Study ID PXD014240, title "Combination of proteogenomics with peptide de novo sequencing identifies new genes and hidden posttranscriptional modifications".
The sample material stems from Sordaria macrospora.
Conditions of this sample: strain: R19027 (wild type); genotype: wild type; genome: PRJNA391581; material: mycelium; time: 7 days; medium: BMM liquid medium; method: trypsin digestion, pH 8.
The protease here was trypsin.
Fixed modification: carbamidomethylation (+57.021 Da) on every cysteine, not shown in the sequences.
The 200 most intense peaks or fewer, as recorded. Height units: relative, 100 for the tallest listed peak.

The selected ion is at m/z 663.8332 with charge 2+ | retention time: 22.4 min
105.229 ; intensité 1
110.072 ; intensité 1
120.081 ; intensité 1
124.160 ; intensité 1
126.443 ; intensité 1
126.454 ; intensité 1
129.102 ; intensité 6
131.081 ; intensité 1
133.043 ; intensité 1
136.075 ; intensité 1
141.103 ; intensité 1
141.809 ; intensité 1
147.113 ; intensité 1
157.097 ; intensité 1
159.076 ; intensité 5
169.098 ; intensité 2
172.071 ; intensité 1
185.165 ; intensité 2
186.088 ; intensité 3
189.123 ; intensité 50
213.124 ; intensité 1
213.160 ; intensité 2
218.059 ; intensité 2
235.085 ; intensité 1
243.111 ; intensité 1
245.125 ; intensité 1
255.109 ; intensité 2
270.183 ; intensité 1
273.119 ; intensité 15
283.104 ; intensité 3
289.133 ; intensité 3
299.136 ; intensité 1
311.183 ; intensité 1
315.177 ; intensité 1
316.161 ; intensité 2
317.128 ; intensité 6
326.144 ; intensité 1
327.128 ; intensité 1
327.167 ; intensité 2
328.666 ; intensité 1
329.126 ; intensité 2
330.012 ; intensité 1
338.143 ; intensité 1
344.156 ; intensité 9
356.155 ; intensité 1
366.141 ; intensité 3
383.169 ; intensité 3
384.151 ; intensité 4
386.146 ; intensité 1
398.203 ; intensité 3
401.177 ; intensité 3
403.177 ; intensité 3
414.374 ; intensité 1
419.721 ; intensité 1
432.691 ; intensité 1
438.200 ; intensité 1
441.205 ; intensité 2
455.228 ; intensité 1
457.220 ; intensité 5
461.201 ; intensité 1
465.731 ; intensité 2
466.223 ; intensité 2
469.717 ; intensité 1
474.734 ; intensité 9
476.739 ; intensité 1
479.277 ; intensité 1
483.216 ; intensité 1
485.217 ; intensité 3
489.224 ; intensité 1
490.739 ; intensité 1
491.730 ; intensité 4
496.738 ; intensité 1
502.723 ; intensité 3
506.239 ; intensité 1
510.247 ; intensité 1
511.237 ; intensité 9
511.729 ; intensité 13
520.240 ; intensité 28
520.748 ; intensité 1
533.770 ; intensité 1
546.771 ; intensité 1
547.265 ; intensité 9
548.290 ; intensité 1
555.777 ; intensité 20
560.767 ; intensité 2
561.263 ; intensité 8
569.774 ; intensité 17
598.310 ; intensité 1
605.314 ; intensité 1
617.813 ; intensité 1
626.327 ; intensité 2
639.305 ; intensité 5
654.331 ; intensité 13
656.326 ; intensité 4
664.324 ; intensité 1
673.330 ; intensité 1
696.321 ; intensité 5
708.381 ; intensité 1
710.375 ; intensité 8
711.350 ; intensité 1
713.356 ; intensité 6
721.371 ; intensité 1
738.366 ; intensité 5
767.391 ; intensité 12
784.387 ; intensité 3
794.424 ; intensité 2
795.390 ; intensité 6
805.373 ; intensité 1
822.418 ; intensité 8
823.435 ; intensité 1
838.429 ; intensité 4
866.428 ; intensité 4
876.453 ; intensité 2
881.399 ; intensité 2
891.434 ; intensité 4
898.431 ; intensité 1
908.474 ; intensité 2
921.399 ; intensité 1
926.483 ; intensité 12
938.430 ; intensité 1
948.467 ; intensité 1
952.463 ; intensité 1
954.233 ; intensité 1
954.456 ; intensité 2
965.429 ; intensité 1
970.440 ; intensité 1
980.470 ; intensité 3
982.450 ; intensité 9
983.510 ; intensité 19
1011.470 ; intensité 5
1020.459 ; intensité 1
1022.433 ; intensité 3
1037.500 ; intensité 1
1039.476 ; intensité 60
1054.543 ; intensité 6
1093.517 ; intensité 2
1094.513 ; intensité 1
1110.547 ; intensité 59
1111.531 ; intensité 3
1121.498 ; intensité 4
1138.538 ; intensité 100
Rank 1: TGNAGPRPACGVIG
Conf.: almost certain, 99%
PTMs: only the fixed ones | Molecular formula: C54H91N19O18S | Error: +0.6 ppm | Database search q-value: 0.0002 | Organism: Sordaria macrospora | Observed mass: 1325.652 Da | Peptide ends: one end was not made by the enzyme
Assignments: 1138.538 [b12], 1039.476 [b11], 1110.547 [a12], 189.123 [y2], 520.240 [b11²⁺], 983.510 [y10], 569.774 [b12²⁺], 273.119 [b3], 654.331 [b7], 511.729 [b11-NH3²⁺], 926.483 [y9], 511.237 [b11-H2O²⁺], 344.156 [b4], 982.450 [b10], 822.418 [b9], 561.263 [b12-NH3²⁺], 1054.543 [y11], 317.128 [int(CGV)], 129.102 [int(GV-CO)], 159.076 [b2], 639.305 [int(PRPACG)], 491.730 [b10²⁺], 384.151 [b5-NH3], 383.169 [b5-H2O], 485.217 [int(PACGV)], 186.088 [int(NA)], 401.177 [b5], 185.165 [int(VI-CO)], 218.059 [int(CG)], 255.109 [b3-H2O], 169.098 [int(PA)], 316.161 [a4], 213.160 [int(VI)], 329.126 [int(PAC)], 954.456 [a10], 794.424 [a9], 560.767 [b12-H2O²⁺], 673.330 [y7], 326.144 [b4-H2O], 483.216 [b10-NH3²⁺], 965.429 [b10-NH3], 386.146 [int(PACG)], 157.097 [int(GV)], 131.081 [a2], 133.043 [imm C(cam)], 455.228 [y9-NH3²⁺], 245.125 [a3], 141.103 [int(PA-CO)], 172.071 [int(GN)], 311.183 [int(GPR)], 243.111 [int(GNA)], 270.183 [y3-H2O], 327.128 [b4-NH3]